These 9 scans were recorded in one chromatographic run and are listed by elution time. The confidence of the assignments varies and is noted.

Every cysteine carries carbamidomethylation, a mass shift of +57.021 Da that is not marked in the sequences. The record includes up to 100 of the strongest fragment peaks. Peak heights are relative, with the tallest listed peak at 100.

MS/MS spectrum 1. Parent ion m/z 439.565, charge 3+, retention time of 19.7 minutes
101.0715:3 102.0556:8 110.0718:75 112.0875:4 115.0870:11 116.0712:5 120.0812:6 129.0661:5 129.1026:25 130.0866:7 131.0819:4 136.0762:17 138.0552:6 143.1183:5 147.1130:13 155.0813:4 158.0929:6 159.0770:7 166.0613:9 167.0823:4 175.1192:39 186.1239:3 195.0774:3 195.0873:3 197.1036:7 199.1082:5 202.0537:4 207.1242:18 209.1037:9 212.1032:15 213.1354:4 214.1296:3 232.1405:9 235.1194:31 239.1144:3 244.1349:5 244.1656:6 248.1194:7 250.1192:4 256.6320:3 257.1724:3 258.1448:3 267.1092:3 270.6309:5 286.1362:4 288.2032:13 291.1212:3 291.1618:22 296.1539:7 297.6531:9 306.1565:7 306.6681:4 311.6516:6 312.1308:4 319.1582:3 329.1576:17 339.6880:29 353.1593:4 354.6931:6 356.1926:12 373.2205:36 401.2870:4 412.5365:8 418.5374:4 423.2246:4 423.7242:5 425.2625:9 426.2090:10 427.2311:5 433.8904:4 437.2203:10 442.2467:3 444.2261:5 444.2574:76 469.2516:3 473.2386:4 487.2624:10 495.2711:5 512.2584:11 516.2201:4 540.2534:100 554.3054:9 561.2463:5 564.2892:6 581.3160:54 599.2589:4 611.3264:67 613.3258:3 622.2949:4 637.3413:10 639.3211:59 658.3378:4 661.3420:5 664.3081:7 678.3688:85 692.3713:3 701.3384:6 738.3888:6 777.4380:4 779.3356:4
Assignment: GRDPNVPHAPTR
Estimated confidence: 99%
Fragment assignments: 110.0718: immonium H; 112.0875: immonium R-NH3; 158.0929: y(1)-NH3; 175.1192: y(1); 197.1036: b(2)-NH3; 199.1082: internal PT; 207.1242: internal PH-CO; 209.1037: internal HA; 212.1032: internal PN; 214.1296: b(2); 235.1194: internal PH; 270.6309: b(5) 2+; 291.1618: y(5) 2+; 306.1565: internal PHA; 311.6516: b(6)-NH3 2+; 312.1308: b(3)-NH3; 329.1576: b(3); 339.6880: y(6) 2+; 356.1926: y(3)-NH3; 373.2205: y(3); 426.2090: b(4); 427.2311: y(4)-NH3; 433.8904: precursor-NH3 3+; 437.2203: b(8) 2+; 444.2574: y(4); 512.2584: b(10)-H2O 2+; 540.2534: b(5); 564.2892: y(5)-NH3; 581.3160: y(5); 611.3264: a(6); 622.2949: b(6)-NH3; 639.3211: b(6); 661.3420: y(6)-NH3; 678.3688: y(6); 777.4380: y(7)
Probably co-isolated: HTNYTM(ox)EHIR/3 at m/z 439.87, with 239.1144: b(2); 288.2032: y(2); 353.1593: b(3); 425.2625: y(3); 516.2201: b(4); 554.3054: y(4); 701.3384: y(5)

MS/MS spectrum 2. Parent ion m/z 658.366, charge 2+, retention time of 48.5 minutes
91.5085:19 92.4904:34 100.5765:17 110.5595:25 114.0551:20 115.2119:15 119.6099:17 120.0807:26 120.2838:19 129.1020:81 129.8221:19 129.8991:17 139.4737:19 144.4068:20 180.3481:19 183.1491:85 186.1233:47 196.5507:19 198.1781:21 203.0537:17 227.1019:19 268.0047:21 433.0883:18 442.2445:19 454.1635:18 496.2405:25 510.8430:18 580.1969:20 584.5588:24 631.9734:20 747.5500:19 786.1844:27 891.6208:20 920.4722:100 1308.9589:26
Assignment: GKPIPEVVDAYK
Estimated confidence: 90%
Fragment assignments: 129.1020: y(1)-H2O; 186.1233: b(2); 496.2405: y(4); 920.4722: y(8)

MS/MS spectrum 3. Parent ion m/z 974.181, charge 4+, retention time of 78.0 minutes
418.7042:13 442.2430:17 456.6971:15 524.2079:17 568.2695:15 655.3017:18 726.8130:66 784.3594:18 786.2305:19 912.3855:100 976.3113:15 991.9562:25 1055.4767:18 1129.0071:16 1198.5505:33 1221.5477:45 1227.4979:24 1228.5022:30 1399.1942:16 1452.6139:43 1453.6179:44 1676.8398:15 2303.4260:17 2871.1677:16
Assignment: KPNPGSSCVGVDPNRNWDAGFGEPGASNNPCSETYR
Estimated confidence: 60%
Fragment assignments: 456.6971: y(7) 2+; 568.2695: y(4); 655.3017: y(5); 726.8130: y(13) 2+; 912.3855: y(7); 1198.5505: b(12); 1221.5477: b(23) 2+; 1227.4979: y(10); 1228.5022: y(10) iso1; 1452.6139: y(13); 1453.6179: y(13) iso1

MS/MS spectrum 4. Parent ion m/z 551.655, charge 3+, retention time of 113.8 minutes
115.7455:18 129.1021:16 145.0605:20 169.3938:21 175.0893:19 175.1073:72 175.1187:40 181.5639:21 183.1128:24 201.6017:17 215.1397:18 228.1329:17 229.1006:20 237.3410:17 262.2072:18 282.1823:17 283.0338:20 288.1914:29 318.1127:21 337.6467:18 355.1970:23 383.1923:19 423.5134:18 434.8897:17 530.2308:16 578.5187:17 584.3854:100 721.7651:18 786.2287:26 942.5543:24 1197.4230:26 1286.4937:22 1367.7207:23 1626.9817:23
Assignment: LNEILQNMLPALKR
Estimated confidence: 90%
Fragment assignments: 175.1187: y(1); 228.1329: b(2); 282.1823: internal LPA; 584.3854: y(5); 942.5543: y(8)

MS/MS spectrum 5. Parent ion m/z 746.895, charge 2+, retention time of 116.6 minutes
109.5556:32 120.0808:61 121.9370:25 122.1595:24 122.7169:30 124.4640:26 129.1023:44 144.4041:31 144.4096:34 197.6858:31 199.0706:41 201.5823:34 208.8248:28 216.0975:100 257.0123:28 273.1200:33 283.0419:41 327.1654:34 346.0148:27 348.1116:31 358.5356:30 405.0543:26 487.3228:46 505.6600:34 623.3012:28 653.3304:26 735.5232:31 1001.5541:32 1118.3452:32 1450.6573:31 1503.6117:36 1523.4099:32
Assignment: NTGVMFLNEVALGK
Estimated confidence: 60%
Fragment assignments: 120.0808: immonium F; 129.1023: y(1)-H2O; 199.0706: b(2)-NH3; 216.0975: b(2); 273.1200: b(3); 487.3228: y(5)

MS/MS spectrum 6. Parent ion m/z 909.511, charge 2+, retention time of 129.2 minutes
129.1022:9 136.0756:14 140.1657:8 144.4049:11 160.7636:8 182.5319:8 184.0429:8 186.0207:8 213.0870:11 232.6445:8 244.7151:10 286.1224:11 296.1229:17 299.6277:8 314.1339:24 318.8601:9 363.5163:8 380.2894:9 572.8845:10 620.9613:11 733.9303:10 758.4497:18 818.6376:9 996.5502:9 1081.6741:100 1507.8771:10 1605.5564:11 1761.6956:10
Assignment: YFPDTIPLIGVDALKR
Estimated confidence: 60%
Fragment assignments: 136.0756: immonium Y; 296.1229: internal PDT-H2O; 314.1339: internal PDT; 758.4497: y(7); 1081.6741: y(10); 1507.8771: y(14)

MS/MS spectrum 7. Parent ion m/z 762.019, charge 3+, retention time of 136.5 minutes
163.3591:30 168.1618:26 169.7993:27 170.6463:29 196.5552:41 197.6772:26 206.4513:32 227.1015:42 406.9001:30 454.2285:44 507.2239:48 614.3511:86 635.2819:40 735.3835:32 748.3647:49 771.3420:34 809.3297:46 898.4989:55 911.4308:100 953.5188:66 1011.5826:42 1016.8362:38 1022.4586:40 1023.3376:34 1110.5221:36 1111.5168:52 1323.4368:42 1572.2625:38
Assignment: EEDPENLYLAAQYLQECAK
Estimated confidence: 90%
Fragment assignments: 454.2285: internal PENL; 507.2239: y(4); 635.2819: y(5); 748.3647: y(6); 809.3297: b(7)-H2O; 911.4308: y(7); 1022.4586: y(8)-NH3; 1110.5221: y(9)

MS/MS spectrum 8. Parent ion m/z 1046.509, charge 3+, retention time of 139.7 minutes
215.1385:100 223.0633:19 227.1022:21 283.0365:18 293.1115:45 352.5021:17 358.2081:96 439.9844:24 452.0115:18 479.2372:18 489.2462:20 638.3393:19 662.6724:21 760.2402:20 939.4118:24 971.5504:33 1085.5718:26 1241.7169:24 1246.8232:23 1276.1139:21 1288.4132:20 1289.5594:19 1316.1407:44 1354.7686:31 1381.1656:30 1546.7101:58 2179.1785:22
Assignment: TLYETQCLVLDRVPEVDEIEM(ox)VMPNK
Estimated confidence: 55%
Fragment assignments: 215.1385: b(2); 358.2081: y(3); 489.2462: y(4); 1316.1407: y(22) 2+; 1546.7101: y(13)

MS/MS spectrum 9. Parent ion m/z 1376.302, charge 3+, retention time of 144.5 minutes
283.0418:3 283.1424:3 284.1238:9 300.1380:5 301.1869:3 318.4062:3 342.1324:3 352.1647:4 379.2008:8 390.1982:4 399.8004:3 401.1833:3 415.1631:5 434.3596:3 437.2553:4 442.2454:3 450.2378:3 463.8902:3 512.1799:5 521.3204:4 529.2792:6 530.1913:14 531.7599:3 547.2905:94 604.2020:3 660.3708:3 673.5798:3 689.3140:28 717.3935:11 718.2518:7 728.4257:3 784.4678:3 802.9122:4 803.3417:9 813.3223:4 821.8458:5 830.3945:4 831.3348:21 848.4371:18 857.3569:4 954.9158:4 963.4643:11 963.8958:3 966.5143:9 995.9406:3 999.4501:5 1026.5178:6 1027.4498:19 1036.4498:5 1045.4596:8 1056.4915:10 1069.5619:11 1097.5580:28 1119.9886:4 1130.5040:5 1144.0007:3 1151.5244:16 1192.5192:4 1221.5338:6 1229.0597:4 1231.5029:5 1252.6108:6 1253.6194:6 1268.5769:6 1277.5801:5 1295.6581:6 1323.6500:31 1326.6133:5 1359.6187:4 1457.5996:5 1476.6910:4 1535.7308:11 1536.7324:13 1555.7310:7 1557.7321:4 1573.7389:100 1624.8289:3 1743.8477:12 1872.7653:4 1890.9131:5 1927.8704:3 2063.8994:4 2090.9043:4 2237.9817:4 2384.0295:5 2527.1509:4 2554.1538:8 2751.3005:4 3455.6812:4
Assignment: APVPRPGYQMPEPDGCSSYFFGLPVPEGMDMGIPAMTK
Estimated confidence: 99%
Fragment assignments: 284.1238: internal PEG; 300.1380: internal PAM; 342.1324: internal EPD; 352.1647: internal FFG; 379.2008: y(3); 401.1833: internal PAMT; 415.1631: internal PEGM; 450.2378: y(4); 521.3204: b(5); 529.2792: y(5)-H2O; 530.1913: internal PEGMD; 547.2905: y(5); 604.2020: internal PDGCSS; 660.3708: y(6); 689.3140: y(13) 2+; 717.3935: y(7); 848.4371: y(8); 954.9158: b(18)-H2O 2+; 963.4643: y(9); 966.5143: b(9); 1036.4498: b(19)-H2O 2+; 1045.4596: b(19) 2+; 1069.5619: a(10); 1097.5580: b(10); 1151.5244: y(11); 1192.5192: b(21) 2+; 1268.5769: b(23)-H2O 2+; 1277.5801: b(23) 2+; 1295.6581: a(12); 1323.6500: b(12); 1359.6187: y(13)-H2O; 1476.6910: y(14); 1535.7308: b(14); 1536.7324: b(14) iso1; 1555.7310: y(15)-H2O; 1573.7389: y(15); 1743.8477: y(17); 1890.9131: y(18); 2384.0295: b(21); 2554.1538: b(23)

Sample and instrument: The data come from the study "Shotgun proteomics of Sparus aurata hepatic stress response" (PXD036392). The sample was sourced from Sparus aurata. Sample conditions: material: liver; trial: net handling; time: 45 days. The protein sample was treated with trypsin for digestion. Run on Q Exactive.